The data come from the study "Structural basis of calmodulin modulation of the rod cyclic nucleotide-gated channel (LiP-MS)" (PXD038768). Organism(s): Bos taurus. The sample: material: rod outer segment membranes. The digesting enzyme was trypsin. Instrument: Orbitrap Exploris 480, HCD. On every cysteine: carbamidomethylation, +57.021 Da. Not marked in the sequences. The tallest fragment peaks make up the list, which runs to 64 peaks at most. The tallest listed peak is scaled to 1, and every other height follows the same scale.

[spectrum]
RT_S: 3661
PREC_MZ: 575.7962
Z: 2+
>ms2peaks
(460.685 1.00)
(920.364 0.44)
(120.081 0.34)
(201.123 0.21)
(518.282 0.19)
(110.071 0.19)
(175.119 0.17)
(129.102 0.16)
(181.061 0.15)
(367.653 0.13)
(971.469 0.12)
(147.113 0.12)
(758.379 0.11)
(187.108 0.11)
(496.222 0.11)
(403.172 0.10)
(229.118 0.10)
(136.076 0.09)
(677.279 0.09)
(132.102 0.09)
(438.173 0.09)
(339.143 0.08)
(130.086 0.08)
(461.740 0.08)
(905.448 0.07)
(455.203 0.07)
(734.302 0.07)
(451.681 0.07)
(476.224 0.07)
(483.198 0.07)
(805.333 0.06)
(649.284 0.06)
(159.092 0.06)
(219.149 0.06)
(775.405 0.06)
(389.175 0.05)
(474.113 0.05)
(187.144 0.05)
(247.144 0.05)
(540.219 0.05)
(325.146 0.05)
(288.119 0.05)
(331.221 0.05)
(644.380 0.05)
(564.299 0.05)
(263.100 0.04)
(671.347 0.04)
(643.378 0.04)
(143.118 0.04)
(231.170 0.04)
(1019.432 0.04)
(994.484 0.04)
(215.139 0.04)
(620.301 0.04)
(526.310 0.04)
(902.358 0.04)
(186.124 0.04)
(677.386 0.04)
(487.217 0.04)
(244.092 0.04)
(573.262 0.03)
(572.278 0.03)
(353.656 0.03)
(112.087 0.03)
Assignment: DLFSVEERR
Assignment confidence: secure
PTMs: none
Bonds covered: 5 of 8
Precursor neutral mass: 1149.578 Da
Residues the ladder does not order: S4-E7
What each peak is: 112.087: imm(R-NH3) | 120.081: imm(F) | 175.119: y1 | 201.123: a2 | 229.118: b2 | 331.221: y2 | 461.740: y7^2+ | 518.282: y8^2+ | 572.278: y4-NH3 | 671.347: y5-NH3 | 758.379: y6-NH3 | 775.405: y6 | 905.448: y7-NH3